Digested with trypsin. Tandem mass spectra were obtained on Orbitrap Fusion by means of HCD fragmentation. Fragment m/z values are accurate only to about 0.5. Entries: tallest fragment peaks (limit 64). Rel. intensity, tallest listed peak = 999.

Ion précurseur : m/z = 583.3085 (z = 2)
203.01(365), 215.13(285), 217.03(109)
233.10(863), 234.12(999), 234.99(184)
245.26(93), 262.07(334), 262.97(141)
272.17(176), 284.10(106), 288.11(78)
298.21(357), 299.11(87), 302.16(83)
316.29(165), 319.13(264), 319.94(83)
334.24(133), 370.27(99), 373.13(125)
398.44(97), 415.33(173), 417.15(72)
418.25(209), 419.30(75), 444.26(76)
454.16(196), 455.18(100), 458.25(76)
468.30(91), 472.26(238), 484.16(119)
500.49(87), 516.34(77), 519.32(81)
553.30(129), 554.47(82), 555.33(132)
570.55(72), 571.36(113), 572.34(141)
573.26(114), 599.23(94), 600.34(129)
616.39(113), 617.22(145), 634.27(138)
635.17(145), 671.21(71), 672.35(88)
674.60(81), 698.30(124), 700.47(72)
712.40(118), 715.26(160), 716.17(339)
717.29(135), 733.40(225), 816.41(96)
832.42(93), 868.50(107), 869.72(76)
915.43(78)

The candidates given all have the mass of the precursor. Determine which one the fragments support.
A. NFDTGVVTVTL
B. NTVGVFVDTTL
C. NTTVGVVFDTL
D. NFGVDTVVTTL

D, that is, NFGVDTVVTTL.

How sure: 99%
Annotation:
215.13	y2-H2O
233.10	y2
234.12	a2
262.07	b2
302.16	b3-NH3
319.13	b3
334.24	y3
418.25	b4
419.30	b4+i
516.34	b5-NH3
617.22	b6-NH3
634.27	b6
715.26	b7-H2O
733.40	b7
832.42	b8
915.43	b9-H2O